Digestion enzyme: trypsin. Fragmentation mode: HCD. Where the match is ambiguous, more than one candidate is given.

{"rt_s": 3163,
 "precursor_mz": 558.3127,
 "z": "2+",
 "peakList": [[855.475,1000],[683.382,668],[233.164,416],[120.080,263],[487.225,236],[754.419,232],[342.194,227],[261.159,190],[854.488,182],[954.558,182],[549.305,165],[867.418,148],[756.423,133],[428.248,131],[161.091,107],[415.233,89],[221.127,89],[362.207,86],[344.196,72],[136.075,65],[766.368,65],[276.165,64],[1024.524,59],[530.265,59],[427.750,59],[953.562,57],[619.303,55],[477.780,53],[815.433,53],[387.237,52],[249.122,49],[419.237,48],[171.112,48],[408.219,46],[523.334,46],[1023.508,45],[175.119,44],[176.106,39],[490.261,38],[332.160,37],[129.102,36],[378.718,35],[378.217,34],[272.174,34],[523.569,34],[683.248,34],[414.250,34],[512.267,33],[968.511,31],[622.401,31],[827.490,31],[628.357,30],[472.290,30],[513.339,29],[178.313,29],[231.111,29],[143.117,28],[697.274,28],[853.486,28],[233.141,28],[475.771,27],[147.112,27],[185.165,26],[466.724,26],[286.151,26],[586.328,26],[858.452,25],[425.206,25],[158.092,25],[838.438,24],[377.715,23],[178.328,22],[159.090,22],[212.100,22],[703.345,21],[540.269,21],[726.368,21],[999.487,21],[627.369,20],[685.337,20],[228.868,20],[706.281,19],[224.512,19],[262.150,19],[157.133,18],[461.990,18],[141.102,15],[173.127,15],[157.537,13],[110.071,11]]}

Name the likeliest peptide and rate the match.
FLTAPNSPLR [high, 99%]

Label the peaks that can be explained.
175.119 is y1 | 472.290 is y4 | 586.328 is y5 | 683.382 is y6 | 342.194 is y6++ | 754.419 is y7 | 377.715 is y7++ | 855.475 is y8 | 261.159 is b2 | 362.207 is b3 | 158.092 is y1-NH3 | 838.438 is y8-NH3 | 419.237 is y8-H2O++ | 475.771 is y9-H2O++ | 344.196 is b3-H2O | 415.233 is b4-H2O | 233.164 is a2 | 549.305 is precursor-H2O++ | 212.100 is int. PN | 120.080 is imm. F